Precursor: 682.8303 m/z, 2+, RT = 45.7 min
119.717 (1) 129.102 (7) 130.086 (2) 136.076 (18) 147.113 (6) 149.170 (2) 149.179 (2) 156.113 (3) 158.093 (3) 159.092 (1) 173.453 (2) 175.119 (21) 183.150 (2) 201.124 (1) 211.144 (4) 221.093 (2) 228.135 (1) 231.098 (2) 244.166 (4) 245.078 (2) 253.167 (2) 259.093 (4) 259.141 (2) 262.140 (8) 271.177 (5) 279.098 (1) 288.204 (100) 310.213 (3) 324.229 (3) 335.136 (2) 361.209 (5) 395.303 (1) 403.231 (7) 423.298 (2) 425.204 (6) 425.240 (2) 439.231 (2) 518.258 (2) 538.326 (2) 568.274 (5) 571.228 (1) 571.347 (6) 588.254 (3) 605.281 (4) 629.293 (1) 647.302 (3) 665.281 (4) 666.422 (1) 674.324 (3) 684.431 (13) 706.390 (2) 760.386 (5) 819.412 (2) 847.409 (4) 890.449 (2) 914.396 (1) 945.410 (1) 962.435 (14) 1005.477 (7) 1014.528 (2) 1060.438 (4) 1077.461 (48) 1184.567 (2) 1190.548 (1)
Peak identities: 175.12 = y1, 288.20 = y2, 403.23 = y3, 518.26 = y4, 647.30 = y5, 760.39 = y6, 221.09 = b2, 335.14 = b3, 605.28 = b5, 847.41 = b7, 962.44 = b8, 1077.46 = b9, 1190.55 = b10, 158.09 = y1-NH3, 271.18 = y2-NH3, 629.29 = y5-H2O, 1184.57 = y10-NH3, 588.25 = b5-NH3, 945.41 = b8-NH3, 1060.44 = b9-NH3, 819.41 = a7, 674.32 = precursor-NH3²⁺, 245.08 = int. ED, 136.08 = immonium Y
Best candidate: YGNNRIEDDIR
Posterior probability: 99%
Close rivals: none close
Modifications: none
Calculated monoisotopic mass: 1363.6480 Da
Intensity explained: 67%
Species: Fusobacterium nucleatum
Observed mass: 1363.646 Da
Order taken from the database: Y1-G2, N4-R5

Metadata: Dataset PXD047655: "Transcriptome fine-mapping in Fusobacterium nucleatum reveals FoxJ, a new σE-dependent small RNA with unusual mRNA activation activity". Species of origin: Fusobacterium nucleatum subsp. nucleatum ATCC 23726. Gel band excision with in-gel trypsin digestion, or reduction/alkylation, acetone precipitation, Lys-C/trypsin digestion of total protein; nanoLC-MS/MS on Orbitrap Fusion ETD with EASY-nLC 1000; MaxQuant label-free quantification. Sample conditions: strain: ATCC 23726; material: cells; genome: NZ_CP028109.1. Peptides were produced with trypsin as the protease. The fragmentation method was HCD, and the measurements were made on Orbitrap Fusion.